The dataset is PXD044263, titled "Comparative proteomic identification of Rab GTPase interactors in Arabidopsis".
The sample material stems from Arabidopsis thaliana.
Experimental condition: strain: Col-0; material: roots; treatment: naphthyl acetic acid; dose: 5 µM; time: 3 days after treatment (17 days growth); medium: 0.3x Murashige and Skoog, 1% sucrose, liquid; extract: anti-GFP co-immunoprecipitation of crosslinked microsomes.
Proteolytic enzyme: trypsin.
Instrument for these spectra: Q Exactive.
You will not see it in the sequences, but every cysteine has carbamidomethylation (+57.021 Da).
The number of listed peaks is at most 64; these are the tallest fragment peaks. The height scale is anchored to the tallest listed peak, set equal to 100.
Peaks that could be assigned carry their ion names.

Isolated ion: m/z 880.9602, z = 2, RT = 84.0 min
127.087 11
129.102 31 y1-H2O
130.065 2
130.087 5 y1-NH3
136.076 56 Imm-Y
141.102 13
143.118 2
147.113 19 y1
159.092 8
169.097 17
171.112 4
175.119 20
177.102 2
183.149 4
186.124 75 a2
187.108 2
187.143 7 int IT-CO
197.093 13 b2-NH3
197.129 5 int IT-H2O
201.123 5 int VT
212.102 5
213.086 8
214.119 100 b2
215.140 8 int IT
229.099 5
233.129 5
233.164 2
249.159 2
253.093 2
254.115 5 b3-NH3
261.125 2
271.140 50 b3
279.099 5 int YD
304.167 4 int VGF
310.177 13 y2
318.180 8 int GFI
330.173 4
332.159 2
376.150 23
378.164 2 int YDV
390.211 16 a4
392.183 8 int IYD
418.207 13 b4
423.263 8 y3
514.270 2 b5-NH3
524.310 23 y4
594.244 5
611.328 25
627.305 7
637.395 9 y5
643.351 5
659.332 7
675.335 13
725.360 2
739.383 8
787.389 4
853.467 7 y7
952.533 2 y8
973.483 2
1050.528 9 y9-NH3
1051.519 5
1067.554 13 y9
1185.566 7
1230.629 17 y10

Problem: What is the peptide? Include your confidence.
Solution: NVGFIYDVTDITLYK (prob. 0.99)

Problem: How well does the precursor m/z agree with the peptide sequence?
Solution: Using the theoretical m/z of 880.9589, one obtains an error of +1.5 ppm.

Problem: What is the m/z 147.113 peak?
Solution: Ion y1 is the peak at m/z 147.113: the last residue (K), charge 1+.